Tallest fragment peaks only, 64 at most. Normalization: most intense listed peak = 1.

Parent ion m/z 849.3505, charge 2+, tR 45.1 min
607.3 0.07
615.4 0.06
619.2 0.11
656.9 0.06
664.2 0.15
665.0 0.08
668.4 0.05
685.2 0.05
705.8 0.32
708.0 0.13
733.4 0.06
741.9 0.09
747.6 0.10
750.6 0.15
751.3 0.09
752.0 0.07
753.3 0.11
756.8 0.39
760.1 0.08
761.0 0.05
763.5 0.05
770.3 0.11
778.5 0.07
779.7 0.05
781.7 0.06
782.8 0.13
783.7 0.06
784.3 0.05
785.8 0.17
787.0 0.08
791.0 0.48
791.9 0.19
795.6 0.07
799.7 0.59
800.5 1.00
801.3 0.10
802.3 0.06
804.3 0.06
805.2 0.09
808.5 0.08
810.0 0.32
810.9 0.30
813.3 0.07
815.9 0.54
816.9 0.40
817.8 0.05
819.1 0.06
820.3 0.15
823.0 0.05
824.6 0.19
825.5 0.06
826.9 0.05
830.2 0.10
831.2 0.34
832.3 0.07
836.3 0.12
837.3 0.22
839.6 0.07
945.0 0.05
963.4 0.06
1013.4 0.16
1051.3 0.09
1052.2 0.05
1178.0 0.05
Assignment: NAPEDSAPSGS[+79.9663]EESLK 45% / NAPEDSAPS[+79.9663]GSEESLK 35%
Too few site-determining ions to place the modification firmly.
Explained peaks under the best match:
607.3 0.07 = none
615.4 0.06 = none
619.2 0.11 = none
656.9 0.06 = none
664.2 0.15 = none
665.0 0.08 = none
668.4 0.05 = none
685.2 0.05 = b7
705.8 0.32 = none
708.0 0.13 = y14-H3PO4^2 or y13^2
733.4 0.06 = none
741.9 0.09 = none
747.6 0.10 = none
750.6 0.15 = none
751.3 0.09 = none
752.0 0.07 = none
753.3 0.11 = none
756.8 0.39 = y14^2
760.1 0.08 = none
761.0 0.05 = none
763.5 0.05 = none
770.3 0.11 = none
778.5 0.07 = none
779.7 0.05 = none
781.7 0.06 = none
782.8 0.13 = none
783.7 0.06 = none
784.3 0.05 = none
785.8 0.17 = none
787.0 0.08 = none
791.0 0.48 = none
791.9 0.19 = none
795.6 0.07 = none
799.7 0.59 = none
800.5 1.00 = prec-H3PO4^2
801.3 0.10 = none
802.3 0.06 = none
804.3 0.06 = none
805.2 0.09 = none
808.5 0.08 = none
810.0 0.32 = none
810.9 0.30 = none
813.3 0.07 = none
815.9 0.54 = none
816.9 0.40 = none
817.8 0.05 = none
819.1 0.06 = none
820.3 0.15 = none
823.0 0.05 = none
824.6 0.19 = none
825.5 0.06 = none
826.9 0.05 = none
830.2 0.10 = none
831.2 0.34 = none
832.3 0.07 = none
836.3 0.12 = none
837.3 0.22 = none
839.6 0.07 = none
945.0 0.05 = none
963.4 0.06 = none
1013.4 0.16 = y9
1051.3 0.09 = none
1052.2 0.05 = none
1178.0 0.05 = none

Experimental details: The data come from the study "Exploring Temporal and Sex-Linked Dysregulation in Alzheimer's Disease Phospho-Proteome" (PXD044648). The biological source of the sample is Mus musculus. The sample: material: hippocampus; time: 9 months of age; extract: TiO2-enriched phosphopeptides. Proteolysis: trypsin. The fragmentation method was CID, and the measurements were made on LTQ Orbitrap Elite. Fragments were measured at unit resolution, so match them within 0.5 m/z.